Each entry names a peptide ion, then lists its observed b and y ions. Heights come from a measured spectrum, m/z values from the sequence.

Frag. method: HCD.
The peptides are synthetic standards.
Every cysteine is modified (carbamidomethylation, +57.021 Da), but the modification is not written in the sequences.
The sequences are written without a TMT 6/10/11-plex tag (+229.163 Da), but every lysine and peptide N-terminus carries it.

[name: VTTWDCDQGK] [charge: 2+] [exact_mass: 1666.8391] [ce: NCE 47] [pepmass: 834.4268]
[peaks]
[329.239,9999] b1
[376.276,2900] y1
[430.286,4799] b2
[433.297,3100] y2
[531.334,1899] b3
[561.356,2300] y3
[676.383,500] y4
[717.413,200] b4
[832.440,900] b5
[836.413,600] y5
[951.440,300] y6
[1107.498,300] b7

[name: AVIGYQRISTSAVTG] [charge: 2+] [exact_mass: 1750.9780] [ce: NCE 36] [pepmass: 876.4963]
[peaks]
[177.087,2400] y2
[276.155,600] y3
[301.207,9999] b1
[400.276,8900] b2
[509.306,2800] b7(2+)
[513.360,4699] b3
[565.848,300] b8(2+)
[570.381,3000] b4
[609.364,400] b9(2+)
[659.888,1100] b10(2+)
[703.404,5600] b11(2+)
[733.445,2700] b5
[738.922,9501] b12(2+)
[788.456,6098] b13(2+)
[838.980,2700] b14(2+)
[861.503,2199] b6
[891.489,500] y9
[1019.548,600] y10
[1182.611,900] y11
[1239.633,4099] y12
[1352.717,3401] y13
[1451.785,2500] y14
[1476.837,700] b12

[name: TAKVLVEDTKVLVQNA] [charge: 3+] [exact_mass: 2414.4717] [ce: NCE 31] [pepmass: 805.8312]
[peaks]
[204.098,2381] y2
[331.218,476] b1
[332.156,4047] y3
[380.260,1190] b3(2+)
[402.255,476] b2
[429.794,3095] b4(2+)
[431.225,1428] y4
[486.336,7142] b5(2+)
[535.871,5954] b6(2+)
[544.309,714] y5
[600.392,4047] b7(2+)
[643.377,476] y6
[657.905,9999] b8(2+)
[708.429,952] b9(2+)
[858.581,476] b4
[887.058,2857] b10(2+)
[936.592,3571] b11(2+)
[971.665,238] b5
[993.134,5238] b12(2+)
[1000.635,476] y7
[1042.669,5714] b13(2+)
[1101.683,1428] y8
[1106.698,2143] b14(2+)
[1216.710,476] y9
[1314.803,238] b8
[1345.752,714] y10
[1444.821,476] y11

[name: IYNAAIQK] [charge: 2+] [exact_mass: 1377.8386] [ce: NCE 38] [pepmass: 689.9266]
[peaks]
[343.254,9999] b1
[376.276,6899] y1
[504.334,6498] y2
[506.318,3798] b2
[617.418,4099] y3
[620.361,3999] b3
[688.456,3899] y4
[691.398,4399] b4
[759.493,2500] y5
[762.435,5898] b5
[873.536,2800] y6
[875.519,3000] b6
[1003.577,1300] b7
[1036.599,4299] y7

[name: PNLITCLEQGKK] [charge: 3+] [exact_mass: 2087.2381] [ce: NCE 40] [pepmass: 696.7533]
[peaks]
[327.223,200] b1
[367.270,500] y2(2+)
[376.276,8398] y1
[395.781,1400] y3(2+)
[441.266,6201] b2
[459.810,3000] y4(2+)
[524.332,1100] y5(2+)
[554.350,9999] b3
[580.874,900] y6(2+)
[660.889,1100] y7(2+)
[667.434,6498] b4
[711.413,2600] y8(2+)
[733.534,900] y2
[767.955,1899] y9(2+)
[768.482,3999] b5
[790.555,4399] y3
[824.497,900] y10(2+)
[856.992,1000] b11(2+)
[881.518,700] y11(2+)
[918.614,2800] y4
[928.512,3000] b6
[1041.596,1700] b7
[1047.656,2700] y5
[1160.740,1500] y6
[1170.639,2400] b8
[1298.698,900] b9
[1320.771,1999] y7
[1421.819,3899] y8
[1534.903,1100] y9
[1647.987,200] y10
[1762.030,400] y11

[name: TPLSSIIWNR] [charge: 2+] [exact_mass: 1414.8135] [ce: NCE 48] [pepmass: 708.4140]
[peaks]
[175.119,9101] y1
[289.162,2099] y2
[331.218,9999] b1
[428.271,200] b2
[475.241,2199] y3
[541.355,1500] b3
[588.325,1200] y4
[628.387,2600] b4
[701.409,500] y5
[715.419,4899] b5
[788.441,700] y6
[828.503,1400] b6
[875.473,1200] y7
[941.587,400] b7
[988.557,600] y8
[1085.610,1999] y9

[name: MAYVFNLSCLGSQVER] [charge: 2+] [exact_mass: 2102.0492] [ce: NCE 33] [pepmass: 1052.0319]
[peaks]
[175.119,4443] y1
[361.211,6664] b1
[432.248,7778] b2
[595.311,9999] b3
[675.342,1111] y6
[694.380,7778] b4
[788.426,1111] y7
[841.448,3332] b5
[955.491,3332] b6
[1035.489,3332] y9
[1068.575,2221] b7
[1148.573,2221] y10
[1262.616,2221] y11
[1409.684,3332] y12
[1508.753,1111] y13
[1671.816,1111] y14

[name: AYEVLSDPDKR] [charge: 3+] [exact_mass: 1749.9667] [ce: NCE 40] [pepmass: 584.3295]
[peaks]
[175.119,600] y1
[266.692,9999] y2(2+)
[301.207,800] b1
[372.732,5297] y4(2+)
[464.271,500] b2
[532.377,300] y2
[593.313,1800] b3
[644.359,200] y9(2+)
[692.382,1500] b4
[725.891,200] y10(2+)
[744.457,500] y4
[788.935,200] b10(2+)
[805.466,800] b5
[892.498,300] b6
[946.516,100] y6
[1007.525,1899] b7

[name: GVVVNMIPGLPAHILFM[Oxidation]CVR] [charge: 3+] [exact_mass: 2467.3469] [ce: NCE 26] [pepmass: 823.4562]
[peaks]
[175.119,500] y1
[485.328,500] b3
[546.278,1000] y8(2+)
[581.253,400] y4
[584.397,500] b4
[630.323,5297] y10(2+)
[698.440,4699] b5
[728.322,500] y5
[757.939,1899] b13(2+)
[763.902,9999] y13(2+)
[814.481,1999] b14(2+)
[829.480,6298] b6
[841.406,1500] y6
[871.023,1300] b15(2+)
[942.564,7997] b7
[944.558,600] b16(2+)
[954.490,800] y7
[1018.075,400] b17(2+)
[1091.549,600] y8
[1096.639,600] b9
[1209.723,1500] b10
[1259.639,2900] y10
[1526.797,1899] y13

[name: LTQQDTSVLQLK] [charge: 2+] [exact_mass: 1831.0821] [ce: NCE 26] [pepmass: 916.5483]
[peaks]
[343.254,7597] b1
[376.276,9999] y1
[444.302,3501] b2
[489.360,6000] y2
[572.361,3200] b3
[617.418,5097] y3
[700.419,2700] b4
[730.502,4599] y4
[745.425,200] y11(2+)
[815.446,9599] b5
[829.571,1400] y5
[1003.526,1700] b7
[1017.651,6498] y7
[1102.594,2600] b8
[1132.677,1899] y8
[1215.678,2400] b9
[1260.736,1500] y9
[1343.737,2300] b10
[1388.795,1300] y10
[1456.821,1999] b11
[1489.842,2900] y11